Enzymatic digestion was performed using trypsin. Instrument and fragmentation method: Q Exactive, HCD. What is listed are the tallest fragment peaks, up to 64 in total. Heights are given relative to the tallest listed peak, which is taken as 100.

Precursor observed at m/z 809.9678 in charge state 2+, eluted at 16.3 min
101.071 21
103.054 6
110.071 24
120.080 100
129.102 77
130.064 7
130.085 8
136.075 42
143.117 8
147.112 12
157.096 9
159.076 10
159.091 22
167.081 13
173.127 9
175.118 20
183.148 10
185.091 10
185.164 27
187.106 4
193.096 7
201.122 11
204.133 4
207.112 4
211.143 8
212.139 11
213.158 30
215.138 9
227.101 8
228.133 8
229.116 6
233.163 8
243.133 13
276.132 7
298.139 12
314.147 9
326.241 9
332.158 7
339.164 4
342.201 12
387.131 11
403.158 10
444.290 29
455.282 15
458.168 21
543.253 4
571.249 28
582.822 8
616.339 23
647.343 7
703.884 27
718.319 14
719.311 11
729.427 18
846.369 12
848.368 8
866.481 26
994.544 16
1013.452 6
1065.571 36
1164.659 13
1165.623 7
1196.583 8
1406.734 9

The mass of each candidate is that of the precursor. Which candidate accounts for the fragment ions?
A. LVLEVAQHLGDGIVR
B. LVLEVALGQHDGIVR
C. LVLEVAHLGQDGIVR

A

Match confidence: very high
What each peak is: 101.07 imm(Q); 110.07 imm(H); 175.12 y1; 185.16 a2; 213.16 b2; 326.24 b3; 342.20 int(VLE); 444.29 y4; 455.28 b4; 582.82 y11++; 616.34 y6; 647.34 y12++; 703.88 y13++; 729.43 y7; 866.48 y8; 994.54 y9; 1065.57 y10; 1164.66 y11